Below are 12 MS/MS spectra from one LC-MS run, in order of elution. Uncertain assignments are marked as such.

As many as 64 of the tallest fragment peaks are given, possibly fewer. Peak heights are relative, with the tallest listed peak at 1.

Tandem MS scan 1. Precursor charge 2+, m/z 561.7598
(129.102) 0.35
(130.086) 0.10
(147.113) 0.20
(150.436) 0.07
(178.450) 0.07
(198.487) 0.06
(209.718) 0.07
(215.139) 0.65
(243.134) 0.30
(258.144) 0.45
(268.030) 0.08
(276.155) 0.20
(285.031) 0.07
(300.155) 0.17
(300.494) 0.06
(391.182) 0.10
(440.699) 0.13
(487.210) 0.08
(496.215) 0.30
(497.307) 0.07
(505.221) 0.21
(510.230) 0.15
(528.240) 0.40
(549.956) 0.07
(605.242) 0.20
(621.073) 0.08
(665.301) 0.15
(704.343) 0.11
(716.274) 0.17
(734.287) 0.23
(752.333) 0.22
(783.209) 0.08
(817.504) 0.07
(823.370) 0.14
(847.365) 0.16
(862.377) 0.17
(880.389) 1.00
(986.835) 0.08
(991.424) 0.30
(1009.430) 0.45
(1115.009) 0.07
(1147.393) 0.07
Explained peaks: 147.113 [y1+], 276.155 [y2+], 391.182 [y3+], 528.240 [y4+], 665.301 [y5+], 752.333 [y6+], 823.370 [y7+], 880.389 [y8+], 440.699 [y8++], 1009.430 [y9+], 505.221 [y9++], 243.134 [b2+], 300.155 [b3+], 847.365 [b8+], 129.102 [y1-H2O+], 130.086 [y1-NH3+], 258.144 [y2-H2O+], 510.230 [y4-H2O+], 862.377 [y8-H2O+], 991.424 [y9-H2O+], 496.215 [y9-H2O++], 215.139 [a2+]
Top hit: IEGASHHDEK
Estimated confidence: secure
Molecular formula: C46H71N15O18 | Specificity: one end was not made by the enzyme

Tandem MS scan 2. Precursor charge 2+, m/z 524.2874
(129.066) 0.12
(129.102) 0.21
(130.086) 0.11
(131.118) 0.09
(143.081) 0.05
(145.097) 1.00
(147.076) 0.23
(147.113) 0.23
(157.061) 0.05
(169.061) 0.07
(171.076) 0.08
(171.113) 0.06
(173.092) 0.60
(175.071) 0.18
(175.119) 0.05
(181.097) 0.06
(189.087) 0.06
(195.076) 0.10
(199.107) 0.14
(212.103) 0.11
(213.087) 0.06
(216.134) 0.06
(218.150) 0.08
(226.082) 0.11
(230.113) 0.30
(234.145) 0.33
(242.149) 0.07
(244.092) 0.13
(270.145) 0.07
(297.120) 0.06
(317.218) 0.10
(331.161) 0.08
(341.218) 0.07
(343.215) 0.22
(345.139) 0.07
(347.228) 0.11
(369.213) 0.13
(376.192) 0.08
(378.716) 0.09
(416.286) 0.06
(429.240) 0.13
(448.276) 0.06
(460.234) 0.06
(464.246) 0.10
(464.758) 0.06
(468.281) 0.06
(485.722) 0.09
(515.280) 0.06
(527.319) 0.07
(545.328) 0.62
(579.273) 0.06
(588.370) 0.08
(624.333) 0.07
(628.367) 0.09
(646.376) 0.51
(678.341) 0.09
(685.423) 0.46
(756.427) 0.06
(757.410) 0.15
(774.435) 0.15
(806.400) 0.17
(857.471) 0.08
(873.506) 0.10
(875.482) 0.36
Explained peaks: 147.113 [y1+], 234.145 [y2+], 347.228 [y3+], 448.276 [y4+], 545.328 [y5+], 646.376 [y6+], 774.435 [y7+], 875.482 [y8+], 173.092 [b2+], 129.102 [y1-H2O+], 130.086 [y1-NH3+], 216.134 [y2-H2O+], 527.319 [y5-H2O+], 628.367 [y6-H2O+], 756.427 [y7-H2O+], 757.410 [y7-NH3+], 378.716 [y7-H2O++], 857.471 [y8-H2O+], 429.240 [y8-H2O++], 464.758 [y9-H2O++], 145.097 [a2+], 515.280 [precursor-H2O++], 171.113 [int. TP-CO], 181.097 [int. TP-H2O], 199.107 [int. TP], 212.103 [int. TQ-H2O], 230.113 [int. TQ], 331.161 [int. TQT]
Top hit: TATQTPTISK
Estimated confidence: secure
Molecular formula: C44H78N12O17 | Specificity: one end was not made by the enzyme

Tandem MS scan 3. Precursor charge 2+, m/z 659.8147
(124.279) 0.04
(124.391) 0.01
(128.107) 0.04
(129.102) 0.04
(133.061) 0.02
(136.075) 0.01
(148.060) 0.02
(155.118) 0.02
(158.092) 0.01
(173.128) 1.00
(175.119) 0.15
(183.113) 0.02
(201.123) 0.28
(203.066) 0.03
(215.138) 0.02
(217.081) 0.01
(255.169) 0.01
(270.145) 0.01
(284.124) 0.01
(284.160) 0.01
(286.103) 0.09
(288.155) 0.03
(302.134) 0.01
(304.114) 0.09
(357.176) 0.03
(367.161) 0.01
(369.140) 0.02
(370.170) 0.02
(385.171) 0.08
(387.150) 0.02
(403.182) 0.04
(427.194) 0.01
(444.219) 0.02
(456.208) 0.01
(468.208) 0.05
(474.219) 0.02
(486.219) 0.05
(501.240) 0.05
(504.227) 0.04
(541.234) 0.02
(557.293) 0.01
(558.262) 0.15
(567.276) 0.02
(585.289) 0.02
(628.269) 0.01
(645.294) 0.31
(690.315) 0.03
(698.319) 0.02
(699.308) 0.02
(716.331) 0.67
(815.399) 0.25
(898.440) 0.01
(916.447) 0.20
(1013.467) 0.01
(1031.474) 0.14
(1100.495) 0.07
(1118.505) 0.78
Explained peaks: 175.119 [y1+], 444.219 [y4+], 501.240 [y5+], 558.262 [y6+], 645.294 [y7+], 716.331 [y8+], 815.399 [y9+], 916.447 [y10+], 1031.474 [y11+], 1118.505 [y12+], 201.123 [b2+], 288.155 [b3+], 403.182 [b4+], 504.227 [b5+], 158.092 [y1-NH3+], 370.170 [y3-NH3+], 427.194 [y4-NH3+], 541.234 [y6-NH3+], 628.269 [y7-NH3+], 698.319 [y8-H2O+], 699.308 [y8-NH3+], 898.440 [y10-H2O+], 1013.467 [y11-H2O+], 1100.495 [y12-H2O+], 183.113 [b2-H2O+], 270.145 [b3-H2O+], 385.171 [b4-H2O+], 486.219 [b5-H2O+], 585.289 [b6-H2O+], 173.128 [a2+], 203.066 [int. SD], 217.081 [int. DT], 284.124 [int. VSD-H2O], 286.103 [int. SDT-H2O], 302.134 [int. VSD], 304.114 [int. SDT]
Top hit: TVSDTVASGGGPDR
Estimated confidence: secure
Molecular formula: C52H87N17O23 | Specificity: one end was not made by the enzyme

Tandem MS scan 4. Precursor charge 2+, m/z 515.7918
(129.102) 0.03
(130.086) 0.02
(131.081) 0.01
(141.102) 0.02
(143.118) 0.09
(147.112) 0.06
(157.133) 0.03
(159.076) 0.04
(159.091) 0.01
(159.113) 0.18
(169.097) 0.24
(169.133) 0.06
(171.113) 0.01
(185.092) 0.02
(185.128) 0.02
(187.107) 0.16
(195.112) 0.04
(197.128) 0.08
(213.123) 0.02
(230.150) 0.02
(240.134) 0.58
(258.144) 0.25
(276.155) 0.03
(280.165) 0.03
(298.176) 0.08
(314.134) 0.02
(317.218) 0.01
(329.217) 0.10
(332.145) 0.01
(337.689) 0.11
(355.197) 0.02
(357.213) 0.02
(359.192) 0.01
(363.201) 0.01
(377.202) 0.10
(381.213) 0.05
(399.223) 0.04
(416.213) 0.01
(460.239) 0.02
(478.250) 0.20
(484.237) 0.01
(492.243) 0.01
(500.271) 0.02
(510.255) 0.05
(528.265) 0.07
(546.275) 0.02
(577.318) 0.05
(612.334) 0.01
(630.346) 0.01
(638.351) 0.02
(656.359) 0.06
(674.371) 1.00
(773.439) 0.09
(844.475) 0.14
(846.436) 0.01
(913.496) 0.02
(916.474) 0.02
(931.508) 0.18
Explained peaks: 147.112 [y1+], 276.155 [y2+], 377.202 [y3+], 478.250 [y4+], 577.318 [y5+], 674.371 [y6+], 337.689 [y6++], 773.439 [y7+], 844.475 [y8+], 931.508 [y9+], 187.107 [b2+], 258.144 [b3+], 357.213 [b4+], 129.102 [y1-H2O+], 130.086 [y1-NH3+], 359.192 [y3-H2O+], 460.239 [y4-H2O+], 656.359 [y6-H2O+], 913.496 [y9-H2O+], 169.097 [b2-H2O+], 240.134 [b3-H2O+], 159.113 [a2+], 230.150 [a3+], 329.217 [a4+], 131.081 [int. SA-CO], 143.118 [int. AV-CO], 159.076 [int. SA], 169.133 [int. VP-CO], 171.113 [int. AV], 197.128 [int. VP], 280.165 [int. PVT-H2O], 298.176 [int. PVT], 314.134 [int. TTE-H2O], 332.145 [int. TTE], 355.197 [int. SAVP], 399.223 [int. PVTT], 528.265 [int. PVTTE]
Top hit: VSAVPVTTEK
Estimated confidence: secure
Molecular formula: C45H79N11O16 | Specificity: one end was not made by the enzyme

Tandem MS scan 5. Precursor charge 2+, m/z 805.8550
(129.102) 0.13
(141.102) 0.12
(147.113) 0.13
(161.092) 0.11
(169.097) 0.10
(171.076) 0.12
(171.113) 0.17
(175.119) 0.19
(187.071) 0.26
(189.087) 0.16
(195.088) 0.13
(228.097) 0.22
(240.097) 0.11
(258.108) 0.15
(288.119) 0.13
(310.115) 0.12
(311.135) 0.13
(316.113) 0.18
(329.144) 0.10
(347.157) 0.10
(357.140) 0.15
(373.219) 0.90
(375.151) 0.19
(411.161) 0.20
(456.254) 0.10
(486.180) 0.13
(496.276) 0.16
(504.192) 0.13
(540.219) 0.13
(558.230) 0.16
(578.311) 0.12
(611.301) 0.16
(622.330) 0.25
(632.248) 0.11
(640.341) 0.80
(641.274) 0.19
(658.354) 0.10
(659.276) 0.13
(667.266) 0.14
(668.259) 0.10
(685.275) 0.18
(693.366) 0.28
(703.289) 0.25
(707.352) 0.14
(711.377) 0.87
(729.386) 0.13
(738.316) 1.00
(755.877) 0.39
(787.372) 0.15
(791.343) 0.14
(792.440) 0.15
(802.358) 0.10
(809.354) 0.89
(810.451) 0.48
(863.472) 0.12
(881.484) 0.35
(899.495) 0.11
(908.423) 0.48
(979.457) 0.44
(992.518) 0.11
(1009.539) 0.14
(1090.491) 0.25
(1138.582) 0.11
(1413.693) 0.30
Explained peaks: 175.119 [y1+], 373.219 [y3+], 738.316 [y6+], 809.354 [y7+], 908.423 [y8+], 979.457 [y9+], 189.087 [b2+], 375.151 [b4+], 504.192 [b5+], 632.248 [b6+], 703.289 [b7+], 802.358 [b8+], 456.254 [y4-H3PO4+], 640.341 [y6-H3PO4+], 711.377 [y7-H3PO4+], 791.343 [y7-H2O+], 810.451 [y8-H3PO4+], 881.484 [y9-H3PO4+], 1009.539 [y10-H3PO4+], 1090.491 [y10-NH3+], 1138.582 [y11-H3PO4+], 171.076 [b2-H2O+], 228.097 [b3-H2O+], 357.140 [b4-H2O+], 486.180 [b5-H2O+], 685.275 [b7-H2O+], 161.092 [a2+], 347.157 [a4+], 141.102 [int. AP-CO], 169.097 [int. AP], 171.113 [int. AV], 187.071 [int. GE], 240.097 [int. EQ-H2O], 258.108 [int. EQ], 288.119 [int. TGE], 311.135 [int. EQA-H2O], 316.113 [int. GEE], 329.144 [int. EQA]
Top hit: STGEEQAVAPST(+79.97)PTR
Estimated confidence: probable
Close rivals: STGEEQAVAPS(+79.97)TPTR - outside chance
Molecular formula: C62H104N19O29P

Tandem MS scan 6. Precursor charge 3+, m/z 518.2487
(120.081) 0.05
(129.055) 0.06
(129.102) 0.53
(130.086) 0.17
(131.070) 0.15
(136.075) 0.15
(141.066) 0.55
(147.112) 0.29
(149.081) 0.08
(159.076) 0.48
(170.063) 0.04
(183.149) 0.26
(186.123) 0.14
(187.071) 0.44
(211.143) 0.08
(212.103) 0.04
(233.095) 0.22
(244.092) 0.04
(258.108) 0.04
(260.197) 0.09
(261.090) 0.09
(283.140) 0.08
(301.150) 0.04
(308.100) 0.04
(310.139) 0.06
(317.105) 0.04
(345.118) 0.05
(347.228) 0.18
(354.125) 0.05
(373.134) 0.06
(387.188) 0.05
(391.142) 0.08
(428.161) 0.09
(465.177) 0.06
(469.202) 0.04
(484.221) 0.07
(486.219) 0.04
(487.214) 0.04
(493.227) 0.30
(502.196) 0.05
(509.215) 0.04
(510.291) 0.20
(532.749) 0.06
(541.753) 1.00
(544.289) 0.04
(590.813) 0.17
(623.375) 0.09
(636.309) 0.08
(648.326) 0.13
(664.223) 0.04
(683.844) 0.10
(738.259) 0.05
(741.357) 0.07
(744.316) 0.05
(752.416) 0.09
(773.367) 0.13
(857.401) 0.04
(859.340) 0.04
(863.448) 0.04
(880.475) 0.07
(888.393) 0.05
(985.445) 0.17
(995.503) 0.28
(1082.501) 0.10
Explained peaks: 147.112 [y1+], 260.197 [y2+], 347.228 [y3+], 510.291 [y4+], 623.375 [y5+], 752.416 [y6+], 880.475 [y7+], 995.503 [y8+], 590.813 [y10++], 648.326 [y11++], 683.844 [y12++], 741.357 [y13++], 187.071 [b2+], 258.108 [b3+], 373.134 [b4+], 129.102 [y1-H2O+], 130.086 [y1-NH3+], 863.448 [y7-NH3+], 159.076 [a2+], 244.092 [int. ADG], 301.150 [int. DGK], 486.219 [int. DQEI], 493.227 [int. EIYS], 136.075 [immonium Y]
Top hit: ADADGKDQEIYSIK
Estimated confidence: probable
Molecular formula: C66H105N17O26

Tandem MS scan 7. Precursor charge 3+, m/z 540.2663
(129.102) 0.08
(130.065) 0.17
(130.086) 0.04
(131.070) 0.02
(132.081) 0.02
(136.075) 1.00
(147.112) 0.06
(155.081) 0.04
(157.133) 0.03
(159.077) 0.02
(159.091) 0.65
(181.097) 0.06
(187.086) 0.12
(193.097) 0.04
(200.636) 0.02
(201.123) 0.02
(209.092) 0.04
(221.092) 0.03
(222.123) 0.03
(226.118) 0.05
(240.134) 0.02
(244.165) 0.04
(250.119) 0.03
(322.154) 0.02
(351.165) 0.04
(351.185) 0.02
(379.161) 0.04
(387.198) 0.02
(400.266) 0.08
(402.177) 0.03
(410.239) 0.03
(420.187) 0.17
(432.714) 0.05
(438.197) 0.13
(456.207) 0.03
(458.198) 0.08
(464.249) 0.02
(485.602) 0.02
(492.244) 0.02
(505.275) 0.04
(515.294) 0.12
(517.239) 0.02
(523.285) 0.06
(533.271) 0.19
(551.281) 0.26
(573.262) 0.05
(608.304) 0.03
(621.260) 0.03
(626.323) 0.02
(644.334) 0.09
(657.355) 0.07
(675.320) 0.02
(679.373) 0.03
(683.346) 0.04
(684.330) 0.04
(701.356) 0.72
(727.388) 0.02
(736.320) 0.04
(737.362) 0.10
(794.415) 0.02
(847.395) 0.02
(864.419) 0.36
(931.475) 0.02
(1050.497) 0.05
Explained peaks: 147.112 [y1+], 244.165 [y2+], 400.266 [y3+], 200.636 [y3++], 515.294 [y4+], 644.334 [y5+], 701.356 [y6+], 351.185 [y6++], 864.419 [y7+], 432.714 [y7++], 1050.497 [y8+], 456.207 [b5+], 129.102 [y1-H2O+], 130.086 [y1-NH3+], 626.323 [y5-H2O+], 683.346 [y6-H2O+], 684.330 [y6-NH3+], 847.395 [y7-NH3+], 517.239 [y8-NH3++], 250.119 [b3-H2O+], 351.165 [b4-H2O+], 438.197 [b5-H2O+], 551.281 [b6-H2O+], 737.362 [b7-H2O+], 240.134 [a3+], 181.097 [int. T(-18.01)P], 193.097 [int. YG-CO], 201.123 [int. SI], 221.092 [int. YG], 458.198 [int. GEDR], 136.075 [immonium Y], 159.091 [immonium W]
Top hit: ST(-18.01)PTSIWYGEDRPK
Estimated confidence: uncertain
Close rivals: S(-18.01)TPTSIWYGEDRPK - outside chance; STPT(-18.01)SIWYGEDRPK - outside chance

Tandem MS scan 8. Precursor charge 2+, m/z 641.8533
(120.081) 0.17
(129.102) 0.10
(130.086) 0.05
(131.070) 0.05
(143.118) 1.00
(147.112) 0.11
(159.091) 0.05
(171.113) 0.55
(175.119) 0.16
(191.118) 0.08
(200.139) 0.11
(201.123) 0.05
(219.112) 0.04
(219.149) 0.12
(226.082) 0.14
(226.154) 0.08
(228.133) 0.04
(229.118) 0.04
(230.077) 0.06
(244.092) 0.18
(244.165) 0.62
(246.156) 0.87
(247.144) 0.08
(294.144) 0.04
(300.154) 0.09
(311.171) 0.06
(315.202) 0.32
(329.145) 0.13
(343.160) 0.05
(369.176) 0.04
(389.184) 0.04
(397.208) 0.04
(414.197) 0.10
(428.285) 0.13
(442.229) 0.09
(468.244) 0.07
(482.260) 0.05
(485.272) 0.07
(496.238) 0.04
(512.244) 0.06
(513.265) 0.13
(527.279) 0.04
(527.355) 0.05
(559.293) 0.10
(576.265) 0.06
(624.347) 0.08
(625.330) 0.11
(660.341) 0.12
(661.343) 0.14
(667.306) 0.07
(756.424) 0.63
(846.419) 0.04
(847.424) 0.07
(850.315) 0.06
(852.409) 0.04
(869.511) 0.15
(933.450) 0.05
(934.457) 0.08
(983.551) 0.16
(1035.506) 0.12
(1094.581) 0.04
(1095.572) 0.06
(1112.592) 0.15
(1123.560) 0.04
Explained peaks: 147.112 [y1+], 244.165 [y2+], 315.202 [y3+], 428.285 [y4+], 527.355 [y5+], 756.424 [y7+], 869.511 [y8+], 983.551 [y9+], 1112.592 [y10+], 171.113 [b2+], 300.154 [b3+], 414.197 [b4+], 527.279 [b5+], 129.102 [y1-H2O+], 130.086 [y1-NH3+], 226.154 [y2-H2O+], 1094.581 [y10-H2O+], 1095.572 [y10-NH3+], 143.118 [a2+], 200.139 [int. NI-CO], 201.123 [int. VE-CO], 226.082 [int. EN-H2O], 228.133 [int. NI], 229.118 [int. VE], 230.077 [int. NN(+0.98)], 244.092 [int. EN], 329.145 [int. NN(+0.98)V], 343.160 [int. VEN], 442.229 [int. INN(+0.98)V]
Top hit: AVENINN(+0.98)VLAPK
Estimated confidence: uncertain
Close rivals: AVENIN(+0.98)NVLAPK - uncertain

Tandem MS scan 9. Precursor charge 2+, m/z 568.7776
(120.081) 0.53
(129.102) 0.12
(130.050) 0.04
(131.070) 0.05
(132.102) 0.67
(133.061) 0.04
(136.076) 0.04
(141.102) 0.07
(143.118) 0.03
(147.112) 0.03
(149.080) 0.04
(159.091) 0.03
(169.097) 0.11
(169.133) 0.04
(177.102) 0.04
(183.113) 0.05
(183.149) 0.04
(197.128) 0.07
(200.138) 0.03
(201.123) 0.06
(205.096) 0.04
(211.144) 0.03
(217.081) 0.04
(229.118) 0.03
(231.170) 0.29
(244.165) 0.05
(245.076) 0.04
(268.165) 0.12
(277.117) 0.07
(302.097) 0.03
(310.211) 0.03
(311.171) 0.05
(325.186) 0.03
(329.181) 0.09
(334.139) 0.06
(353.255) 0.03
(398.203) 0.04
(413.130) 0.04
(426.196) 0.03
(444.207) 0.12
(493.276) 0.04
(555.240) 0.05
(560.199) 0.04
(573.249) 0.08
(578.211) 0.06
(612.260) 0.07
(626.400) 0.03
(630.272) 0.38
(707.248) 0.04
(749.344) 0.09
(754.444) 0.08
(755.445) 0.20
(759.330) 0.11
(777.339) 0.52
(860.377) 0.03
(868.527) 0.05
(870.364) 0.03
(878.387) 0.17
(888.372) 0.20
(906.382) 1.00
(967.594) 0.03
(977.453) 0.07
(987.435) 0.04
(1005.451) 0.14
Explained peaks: 132.102 [y1+], 231.170 [y2+], 200.138 [b2+], 329.181 [b3+], 444.207 [b4+], 573.249 [b5+], 630.272 [b6+], 777.339 [b7+], 906.382 [b8+], 1005.451 [b9+], 183.113 [b2-NH3+], 311.171 [b3-H2O+], 426.196 [b4-H2O+], 555.240 [b5-H2O+], 612.260 [b6-H2O+], 759.330 [b7-H2O+], 888.372 [b8-H2O+], 987.435 [b9-H2O+], 749.344 [a7+], 878.387 [a8+], 977.453 [a9+], 177.102 [int. GF-CO], 201.123 [int. EV-CO], 205.096 [int. GF], 217.081 [int. ED-CO], 229.118 [int. EV], 245.076 [int. ED], 277.117 [int. FE], 302.097 [int. DEG], 334.139 [int. EGF], 120.081 [immonium F]
Top hit: KAEDEGFEVL
Estimated confidence: secure
Molecular formula: C50H77N11O19 | Specificity: one end was not made by the enzyme

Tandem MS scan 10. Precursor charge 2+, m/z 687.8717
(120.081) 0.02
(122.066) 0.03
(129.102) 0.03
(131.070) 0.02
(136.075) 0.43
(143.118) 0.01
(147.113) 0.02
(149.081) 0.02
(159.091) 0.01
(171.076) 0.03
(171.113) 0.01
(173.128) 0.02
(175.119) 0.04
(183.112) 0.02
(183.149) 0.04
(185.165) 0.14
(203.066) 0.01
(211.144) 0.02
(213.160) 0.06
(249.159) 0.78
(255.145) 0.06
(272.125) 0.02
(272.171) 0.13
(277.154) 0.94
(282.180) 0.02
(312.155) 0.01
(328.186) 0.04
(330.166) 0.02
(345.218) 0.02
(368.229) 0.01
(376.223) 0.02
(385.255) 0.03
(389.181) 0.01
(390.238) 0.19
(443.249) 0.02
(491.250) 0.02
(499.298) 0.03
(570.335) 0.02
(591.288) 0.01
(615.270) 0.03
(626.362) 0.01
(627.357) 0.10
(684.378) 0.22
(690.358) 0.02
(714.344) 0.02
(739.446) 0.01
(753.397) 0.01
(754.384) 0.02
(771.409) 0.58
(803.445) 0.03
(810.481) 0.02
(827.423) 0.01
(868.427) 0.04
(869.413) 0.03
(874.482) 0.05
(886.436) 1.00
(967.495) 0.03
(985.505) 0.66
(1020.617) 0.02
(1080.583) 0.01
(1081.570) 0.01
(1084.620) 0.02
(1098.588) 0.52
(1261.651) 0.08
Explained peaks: 175.119 [y1+], 272.171 [y2+], 385.255 [y3+], 499.298 [y4+], 570.335 [y5+], 627.357 [y6+], 684.378 [y7+], 771.409 [y8+], 886.436 [y9+], 985.505 [y10+], 1098.588 [y11+], 1261.651 [y12+], 277.154 [b2+], 390.238 [b3+], 255.145 [y2-NH3+], 368.229 [y3-NH3+], 753.397 [y8-H2O+], 754.384 [y8-NH3+], 868.427 [y9-H2O+], 869.413 [y9-NH3+], 967.495 [y10-H2O+], 1080.583 [y11-H2O+], 1081.570 [y11-NH3+], 249.159 [a2+], 183.149 [int. LP-CO], 185.165 [int. LV-CO], 203.066 [int. DS], 211.144 [int. LP], 213.160 [int. LV], 328.186 [int. LVD], 376.223 [int. YLV], 491.250 [int. YLVD], 136.075 [immonium Y]
Top hit: IYLVDSGGANLPR
Estimated confidence: secure
Molecular formula: C61H99N17O19 | Specificity: one end was not made by the enzyme

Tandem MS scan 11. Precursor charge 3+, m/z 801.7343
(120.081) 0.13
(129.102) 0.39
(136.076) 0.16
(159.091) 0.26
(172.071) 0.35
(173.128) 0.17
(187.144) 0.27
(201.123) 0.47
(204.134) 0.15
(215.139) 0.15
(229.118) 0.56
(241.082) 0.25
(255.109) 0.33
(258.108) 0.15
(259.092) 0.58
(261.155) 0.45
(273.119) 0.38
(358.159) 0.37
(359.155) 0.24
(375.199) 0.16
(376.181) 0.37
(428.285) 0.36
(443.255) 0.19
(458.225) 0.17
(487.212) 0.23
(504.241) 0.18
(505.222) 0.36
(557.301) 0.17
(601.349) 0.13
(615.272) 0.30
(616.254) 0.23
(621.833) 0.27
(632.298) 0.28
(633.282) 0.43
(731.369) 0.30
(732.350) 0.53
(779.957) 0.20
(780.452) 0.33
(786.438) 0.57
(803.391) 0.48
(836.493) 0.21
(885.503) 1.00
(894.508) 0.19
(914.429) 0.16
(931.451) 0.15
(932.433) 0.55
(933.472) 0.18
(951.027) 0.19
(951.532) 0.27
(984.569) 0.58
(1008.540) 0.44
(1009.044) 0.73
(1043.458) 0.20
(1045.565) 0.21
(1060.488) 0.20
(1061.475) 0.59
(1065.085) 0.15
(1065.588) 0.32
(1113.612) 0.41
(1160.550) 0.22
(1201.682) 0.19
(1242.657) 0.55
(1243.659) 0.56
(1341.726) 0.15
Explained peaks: 204.134 [y2+], 261.155 [y3+], 376.181 [y4+], 505.222 [y5+], 633.282 [y6+], 732.350 [y7+], 803.391 [y8+], 932.433 [y9+], 1061.475 [y10+], 1160.550 [y11+], 428.285 [b4+], 786.438 [b7+], 885.503 [b8+], 443.255 [b8++], 984.569 [b9+], 1113.612 [b10+], 1242.657 [b11+], 621.833 [b11++], 1341.726 [b12+], 129.102 [y1-H2O+], 359.155 [y4-NH3+], 487.212 [y5-H2O+], 615.272 [y6-H2O+], 616.254 [y6-NH3+], 914.429 [y9-H2O+], 1043.458 [y10-H2O+], 173.128 [int. TV-CO], 201.123 [int. TV], 229.118 [int. EV], 241.082 [int. EE-H2O], 258.108 [int. QE], 259.092 [int. EE], 358.159 [int. VEE], 458.225 [int. VTQE], 1243.659 [b11+ iso1]
Top hit: KTVVTQEVVEEVEEAVQEN(+0.98)GGK as its M+1 isotope
Estimated confidence: probable
Molecular formula: C101H168N26O41

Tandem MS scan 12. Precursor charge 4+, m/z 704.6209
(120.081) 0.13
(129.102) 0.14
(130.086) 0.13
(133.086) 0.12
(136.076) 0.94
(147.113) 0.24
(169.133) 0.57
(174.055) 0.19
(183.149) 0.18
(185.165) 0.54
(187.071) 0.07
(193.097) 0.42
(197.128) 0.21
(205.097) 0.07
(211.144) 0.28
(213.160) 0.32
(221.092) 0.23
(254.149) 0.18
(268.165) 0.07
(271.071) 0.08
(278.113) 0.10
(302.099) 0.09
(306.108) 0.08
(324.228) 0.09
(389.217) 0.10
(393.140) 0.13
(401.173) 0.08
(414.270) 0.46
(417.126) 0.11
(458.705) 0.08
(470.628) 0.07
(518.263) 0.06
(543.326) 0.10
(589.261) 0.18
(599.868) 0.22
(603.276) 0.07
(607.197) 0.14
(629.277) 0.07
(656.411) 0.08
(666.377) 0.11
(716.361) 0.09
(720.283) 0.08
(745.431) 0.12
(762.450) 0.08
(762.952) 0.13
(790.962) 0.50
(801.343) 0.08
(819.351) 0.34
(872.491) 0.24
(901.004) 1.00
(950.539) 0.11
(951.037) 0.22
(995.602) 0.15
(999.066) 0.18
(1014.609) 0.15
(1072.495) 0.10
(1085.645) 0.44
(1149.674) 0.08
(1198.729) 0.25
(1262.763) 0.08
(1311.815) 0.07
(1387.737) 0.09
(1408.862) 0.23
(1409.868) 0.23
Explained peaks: 147.113 [y1+], 414.270 [y4+], 1014.609 [y9+], 1085.645 [y10+], 543.326 [y10++], 1198.729 [y11+], 599.868 [y11++], 1311.815 [y12+], 656.411 [y12++], 1408.862 [y13+], 762.450 [y14++], 790.962 [y15++], 872.491 [y16++], 901.004 [y17++], 950.539 [y18++], 999.066 [y19++], 666.377 [y19+++], 213.160 [b2+], 518.263 [b4+], 819.351 [b7+], 1072.495 [b10+], 129.102 [y1-H2O+], 130.086 [y1-NH3+], 801.343 [b7-H2O+], 185.165 [a2+], 169.133 [int. PV-CO], 183.149 [int. PL-CO], 187.071 [int. GE], 193.097 [int. GY-CO], 197.128 [int. PV], 211.144 [int. PL], 221.092 [int. GY], 254.149 [int. PVG], 268.165 [int. PGI], 278.113 [int. GYG], 302.099 [int. DGE], 306.108 [int. W(+3.99)D], 324.228 [int. PLI], 393.140 [int. GYGD], 417.126 [int. DDGE], 589.261 [int. PVGYGD], 120.081 [immonium F], 136.076 [immonium Y], 762.952 [y14++ iso1], 951.037 [y18++ iso1], 1409.868 [y13+ iso1]
Top hit: VLW(+3.99)DDGEPVGYGDPLIAIRPSFPGIK
Estimated confidence: probable
Molecular formula: C131H199N31O38

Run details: This sample is of Marchantia polymorpha origin. Proteins were proteolysed with trypsin. MS2 spectra: HCD, acquired on Orbitrap Exploris 480.